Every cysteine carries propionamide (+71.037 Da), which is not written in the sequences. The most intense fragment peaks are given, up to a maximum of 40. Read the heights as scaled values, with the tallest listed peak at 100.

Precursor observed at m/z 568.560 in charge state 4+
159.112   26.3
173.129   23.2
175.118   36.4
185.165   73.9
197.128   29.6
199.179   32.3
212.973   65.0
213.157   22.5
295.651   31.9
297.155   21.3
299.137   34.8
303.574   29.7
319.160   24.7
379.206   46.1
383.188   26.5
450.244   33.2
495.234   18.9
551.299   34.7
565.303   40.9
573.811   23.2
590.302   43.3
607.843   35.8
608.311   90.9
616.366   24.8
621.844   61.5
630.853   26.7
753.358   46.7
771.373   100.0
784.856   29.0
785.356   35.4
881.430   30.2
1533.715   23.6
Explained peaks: y1 +R at 175.118 | y3 +GF at 379.206 | y4 +A at 450.244 | y5 +T at 551.299 | y6 +G at 608.311 | y7 +Y at 771.373 | b5 at 565.303 | b11 2+ at 573.811 | y6-H2O at 590.302 | y6-H2O 2+ at 295.651 | y7-H2O at 753.358 | y8-H2O at 881.430 | b3-H2O at 297.155 | b12-NH3 2+ at 621.844 | internal VL-CO at 185.165 | internal VL at 213.157 | internal PDGL at 383.188
Match: QSVLHAKPDGLILQYGTAGFR (0.90)
Mods: none; Bond coverage: 8 of 20; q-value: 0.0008; Protein: Phosphoacetylglucosamine mutase (PGM3, A0A3Q1LUV2); Residues: 190-210; Precursor neutral mass: 2270.211 Da; Order taken from the database: Q1-H5, A6-L11, I12-Q14, G19-F20

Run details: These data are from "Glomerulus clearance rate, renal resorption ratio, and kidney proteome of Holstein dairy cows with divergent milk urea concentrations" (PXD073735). This one is from Bos taurus. Recorded for this sample: strain: German Holstein; material: kidney cortex and medulla; medium: total mixed ration, 15% crude protein. The enzyme used for digestion was trypsin. The instrument in this experiment was Q Exactive HF.